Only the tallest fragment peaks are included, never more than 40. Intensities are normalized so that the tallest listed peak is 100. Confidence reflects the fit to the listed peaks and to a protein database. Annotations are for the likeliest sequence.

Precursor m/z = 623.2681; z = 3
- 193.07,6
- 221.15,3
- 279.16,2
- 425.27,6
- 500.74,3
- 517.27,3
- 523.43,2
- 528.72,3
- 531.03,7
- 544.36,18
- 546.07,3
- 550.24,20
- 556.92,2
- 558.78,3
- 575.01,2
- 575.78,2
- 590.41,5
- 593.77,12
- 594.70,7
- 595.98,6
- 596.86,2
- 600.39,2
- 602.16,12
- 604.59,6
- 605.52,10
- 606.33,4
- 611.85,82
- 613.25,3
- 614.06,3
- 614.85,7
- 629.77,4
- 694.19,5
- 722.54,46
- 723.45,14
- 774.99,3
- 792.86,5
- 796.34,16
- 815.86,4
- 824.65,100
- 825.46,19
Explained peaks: 600.39 -> y5; 500.74 -> y9^2; 593.77 -> y11^2; 694.19 -> y13^2; 722.54 -> y14^2; 796.34 -> y15^2; 824.65 -> y16^2; 550.24 -> y16^3; 221.15 -> b2; 425.27 -> b4; 544.36 -> y16-H2O^3 or y16-NH3^3
Top candidate: GYGM[Oxidation]GEAGEGQNTTHSQK
Match probability: 99%
PTMs: oxidation on M4; Precursor mass error: +1.2 ppm; Explained intensity: 50%; Bond coverage: 7 of 17; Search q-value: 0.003; Observed mass: 1866.782 Da

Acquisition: Species in the dataset: Bathymodiolus thermophilus and Bathymodiolus azoricus. Recorded for this sample: material: gill tissue. The digest was prepared with trypsin. Fragment masses are of low resolution, good to about 0.5 m/z.